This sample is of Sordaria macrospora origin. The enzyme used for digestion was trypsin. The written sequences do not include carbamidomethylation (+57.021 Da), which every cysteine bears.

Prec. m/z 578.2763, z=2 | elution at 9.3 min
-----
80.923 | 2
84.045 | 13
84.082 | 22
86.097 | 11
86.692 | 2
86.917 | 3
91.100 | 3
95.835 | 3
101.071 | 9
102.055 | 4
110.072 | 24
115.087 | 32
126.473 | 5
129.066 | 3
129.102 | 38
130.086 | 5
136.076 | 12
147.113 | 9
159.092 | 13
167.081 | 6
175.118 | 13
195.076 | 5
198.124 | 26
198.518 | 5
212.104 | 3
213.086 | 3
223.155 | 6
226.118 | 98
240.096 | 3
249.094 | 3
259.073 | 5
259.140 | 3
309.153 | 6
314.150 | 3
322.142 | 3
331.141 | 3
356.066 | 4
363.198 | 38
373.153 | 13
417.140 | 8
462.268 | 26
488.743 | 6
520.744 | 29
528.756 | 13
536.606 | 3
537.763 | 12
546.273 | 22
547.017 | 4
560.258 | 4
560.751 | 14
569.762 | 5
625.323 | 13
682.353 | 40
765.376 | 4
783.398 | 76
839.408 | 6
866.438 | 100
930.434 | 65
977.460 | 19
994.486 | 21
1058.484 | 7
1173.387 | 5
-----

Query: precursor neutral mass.
From (m/z − 1.00728) × 2 we get 1154.538 Da.

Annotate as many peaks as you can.
y1: 175.118
y3: 363.198
y4: 462.268
y5: 625.323
y6: 682.353
y7: 783.398
y8: 930.434
y9: 1058.484
b2: 226.118
b3: 373.153
y2-17: 259.140
y8-64: 866.438
y9-18^2: 520.744
b3-64: 309.153
a2: 198.124
parent-64^2: 546.273
parent-17^2: 569.762
Imm-Q-17: 84.045
Imm-Q: 101.071
Imm-Y: 136.076

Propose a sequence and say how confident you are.
- PQM[Oxidation]TGYVSTR, 0.99

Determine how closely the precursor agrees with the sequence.
We calculate m/z 578.2768, so the error is -0.8 ppm.